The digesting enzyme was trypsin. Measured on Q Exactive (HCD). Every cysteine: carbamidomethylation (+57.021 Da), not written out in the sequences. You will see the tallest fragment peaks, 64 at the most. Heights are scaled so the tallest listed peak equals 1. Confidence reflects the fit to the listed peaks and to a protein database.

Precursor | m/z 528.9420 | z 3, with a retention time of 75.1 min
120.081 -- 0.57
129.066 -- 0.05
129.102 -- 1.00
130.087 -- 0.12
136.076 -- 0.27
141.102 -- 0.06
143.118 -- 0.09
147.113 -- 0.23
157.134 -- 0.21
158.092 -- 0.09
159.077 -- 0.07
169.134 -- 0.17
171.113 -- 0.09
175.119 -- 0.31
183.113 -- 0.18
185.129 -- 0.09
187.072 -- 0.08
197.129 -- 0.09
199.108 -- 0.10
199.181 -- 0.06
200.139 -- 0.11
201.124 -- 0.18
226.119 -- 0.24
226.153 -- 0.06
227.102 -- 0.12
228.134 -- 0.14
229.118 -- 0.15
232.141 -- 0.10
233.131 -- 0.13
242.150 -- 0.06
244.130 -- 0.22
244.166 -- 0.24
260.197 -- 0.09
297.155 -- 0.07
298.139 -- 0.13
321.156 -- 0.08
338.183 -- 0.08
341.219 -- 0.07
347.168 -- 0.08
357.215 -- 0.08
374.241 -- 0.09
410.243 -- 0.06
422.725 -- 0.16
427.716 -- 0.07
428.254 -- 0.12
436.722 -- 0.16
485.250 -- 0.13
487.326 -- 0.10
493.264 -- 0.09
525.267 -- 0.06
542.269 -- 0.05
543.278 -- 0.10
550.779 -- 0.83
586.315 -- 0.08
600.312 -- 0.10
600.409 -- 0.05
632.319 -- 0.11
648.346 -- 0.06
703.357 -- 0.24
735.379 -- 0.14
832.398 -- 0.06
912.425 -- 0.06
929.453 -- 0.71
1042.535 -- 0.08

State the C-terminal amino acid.
Residue: arginine (R).

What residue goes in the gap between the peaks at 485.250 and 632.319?
Observed 147.069, residue mass 147.068, matched to phenylalanine (F).

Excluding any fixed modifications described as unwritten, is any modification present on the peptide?
No, none.

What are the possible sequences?
LDADKIPEAFFYR (secure, 99%)

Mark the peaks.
{"y7": 929.453, "imm. F": 120.081, "y1": 175.119, "imm. Y": 136.076, "y5": 703.357, "int DK": 244.130, "a2": 201.124, "b2": 229.118, "y3": 485.250, "int PEA": 298.139, "int PE": 227.102, "y4": 632.319, "int PE-CO": 199.108, "b5": 543.278, "y1-NH3": 158.092, "y2": 338.183, "int DKI": 357.215, "y2-NH3": 321.156, "int DA": 187.072, "y8": 1042.535, "int DA-CO": 159.077, "y6": 832.398, "b5-H2O": 525.267, "y7-NH3": 912.425, "b10-NH3^2+": 542.269}

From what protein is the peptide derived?
Uncharacterized protein (TDE_1120, Q73NN2), residues 153 to 165.

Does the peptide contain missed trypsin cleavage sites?
The sequence shows 1: after K5.

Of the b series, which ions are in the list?
b2 and b5.

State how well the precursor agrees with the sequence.
By calculation the m/z is 528.9401, which means an error of +3.6 ppm.